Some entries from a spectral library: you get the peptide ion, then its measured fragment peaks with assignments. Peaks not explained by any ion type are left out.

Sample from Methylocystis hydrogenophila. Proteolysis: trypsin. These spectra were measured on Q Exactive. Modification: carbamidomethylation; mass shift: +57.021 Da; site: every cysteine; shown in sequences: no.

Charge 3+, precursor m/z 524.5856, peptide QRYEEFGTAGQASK
120.081	100	imm(F)
129.102	29	y1-H2O
130.086	10	y1-NH3
136.076	18	imm(Y)
147.113	15	y1
234.145	13	y2
305.182	15	y3
351.182	21	y8-H2O²⁺
490.262	46	y5
560.248	9	b4-NH3
561.303	41	y6
577.273	22	b4
662.349	15	y7
678.320	15	a5
689.288	12	b5-NH3
701.359	24	y8-H2O
706.315	85	b5
719.367	38	y8
853.384	12	b6
910.404	18	b7
Confidence in the match: almost certain, 99%